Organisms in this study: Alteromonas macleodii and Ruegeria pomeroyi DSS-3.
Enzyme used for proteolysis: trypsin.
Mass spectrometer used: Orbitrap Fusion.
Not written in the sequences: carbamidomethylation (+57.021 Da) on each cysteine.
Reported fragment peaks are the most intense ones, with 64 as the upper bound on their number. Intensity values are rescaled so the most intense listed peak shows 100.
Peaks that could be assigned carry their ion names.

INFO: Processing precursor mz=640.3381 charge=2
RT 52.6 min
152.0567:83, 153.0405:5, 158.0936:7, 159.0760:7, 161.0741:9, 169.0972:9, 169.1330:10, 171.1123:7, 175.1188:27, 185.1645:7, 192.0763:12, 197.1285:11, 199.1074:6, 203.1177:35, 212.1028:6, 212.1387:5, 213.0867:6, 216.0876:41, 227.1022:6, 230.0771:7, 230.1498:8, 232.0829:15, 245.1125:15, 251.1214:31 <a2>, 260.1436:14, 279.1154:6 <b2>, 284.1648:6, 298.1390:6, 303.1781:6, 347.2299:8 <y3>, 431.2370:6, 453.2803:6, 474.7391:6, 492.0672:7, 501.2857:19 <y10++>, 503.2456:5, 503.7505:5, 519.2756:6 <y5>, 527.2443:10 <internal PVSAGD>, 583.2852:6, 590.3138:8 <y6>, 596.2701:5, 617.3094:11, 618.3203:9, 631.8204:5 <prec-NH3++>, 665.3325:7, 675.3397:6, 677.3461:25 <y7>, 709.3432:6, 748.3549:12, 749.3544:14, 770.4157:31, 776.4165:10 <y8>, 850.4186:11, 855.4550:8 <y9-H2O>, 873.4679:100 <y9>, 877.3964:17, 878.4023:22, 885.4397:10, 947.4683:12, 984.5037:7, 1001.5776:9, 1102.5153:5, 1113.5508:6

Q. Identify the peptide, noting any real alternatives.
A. FMKPVSAGDSIK, 99%

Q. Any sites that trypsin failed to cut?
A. None present.

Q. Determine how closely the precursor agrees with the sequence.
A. Calculated m/z: 640.3394; error: -2.0 ppm.

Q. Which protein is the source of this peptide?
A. Phenylacetic acid degradation protein PaaZ (paaZ, Q5LVG7, Ruegeria pomeroyi), residues 619 to 630.

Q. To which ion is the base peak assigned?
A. Identity of m/z 873.4679: y9 - the last 9 residues (PVSAGDSIK), charge 1+.